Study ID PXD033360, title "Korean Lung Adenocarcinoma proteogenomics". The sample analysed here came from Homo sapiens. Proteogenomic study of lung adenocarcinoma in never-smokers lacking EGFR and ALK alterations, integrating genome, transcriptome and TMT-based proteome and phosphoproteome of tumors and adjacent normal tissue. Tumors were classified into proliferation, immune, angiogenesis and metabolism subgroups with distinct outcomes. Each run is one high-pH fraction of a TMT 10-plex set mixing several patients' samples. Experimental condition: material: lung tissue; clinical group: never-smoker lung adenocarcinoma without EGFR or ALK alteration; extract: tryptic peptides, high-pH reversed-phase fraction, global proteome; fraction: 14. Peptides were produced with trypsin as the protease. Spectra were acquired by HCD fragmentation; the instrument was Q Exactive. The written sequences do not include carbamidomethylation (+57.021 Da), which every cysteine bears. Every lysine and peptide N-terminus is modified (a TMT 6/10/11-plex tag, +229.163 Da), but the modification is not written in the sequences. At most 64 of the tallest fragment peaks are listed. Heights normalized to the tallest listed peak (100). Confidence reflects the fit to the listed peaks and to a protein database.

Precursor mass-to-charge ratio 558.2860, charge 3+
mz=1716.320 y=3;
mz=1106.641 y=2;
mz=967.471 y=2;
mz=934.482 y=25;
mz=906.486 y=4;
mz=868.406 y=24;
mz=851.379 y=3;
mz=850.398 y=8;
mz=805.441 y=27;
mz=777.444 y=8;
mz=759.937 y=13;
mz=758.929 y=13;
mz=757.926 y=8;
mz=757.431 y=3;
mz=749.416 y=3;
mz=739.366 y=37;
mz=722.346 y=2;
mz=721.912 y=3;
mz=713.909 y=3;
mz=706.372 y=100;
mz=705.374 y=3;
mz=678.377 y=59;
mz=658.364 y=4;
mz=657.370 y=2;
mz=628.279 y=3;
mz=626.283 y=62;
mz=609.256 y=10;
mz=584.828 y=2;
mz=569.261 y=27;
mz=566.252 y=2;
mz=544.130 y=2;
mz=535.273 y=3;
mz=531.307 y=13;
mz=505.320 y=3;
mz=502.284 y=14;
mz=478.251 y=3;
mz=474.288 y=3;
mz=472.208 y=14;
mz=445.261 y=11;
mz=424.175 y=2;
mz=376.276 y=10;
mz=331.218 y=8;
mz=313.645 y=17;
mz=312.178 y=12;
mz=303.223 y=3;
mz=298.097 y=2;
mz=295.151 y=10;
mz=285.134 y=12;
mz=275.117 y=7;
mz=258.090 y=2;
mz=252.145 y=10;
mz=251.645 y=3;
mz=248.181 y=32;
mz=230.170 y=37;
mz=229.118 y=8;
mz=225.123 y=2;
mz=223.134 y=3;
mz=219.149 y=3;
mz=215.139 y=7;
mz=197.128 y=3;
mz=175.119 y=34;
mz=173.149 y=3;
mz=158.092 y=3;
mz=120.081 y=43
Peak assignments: imm(F) (120.08), y1-NH3 (158.09), y1 (175.12), VE internal (229.12), whole tag (230.17), PC internal (258.09), y4(2+) (285.13), y2-NH3 (295.15), CH internal (298.10), a1 (303.22), y2 (312.18), y5(2+) (313.65), b1 (331.22), b2 (445.26), y3 (472.21), a3 (474.29), b3 (502.28), y4 (569.26), y5-NH3 (609.26), y5 (626.28), a5 (678.38), b5 (706.37), y6-NH3 (722.35), y6 (739.37), a6 (777.44), b6 (805.44), y7-H2O (850.40), y7-NH3 (851.38), y7 (868.41), a7 (906.49), b7 (934.48), y8 (967.47)
Potential peptides:
- TNGGFVELGPCHR | very strong
Modified residues: only the fixed ones; Molecular formula: C69[13C]4H114N21[15N]O21S; Bonds covered: 11 of 12; From protein: N-acetylgalactosaminyltransferase 7 (GALNT7, Q86SF2); Species: Homo sapiens; Neutral mass: 1671.836 Da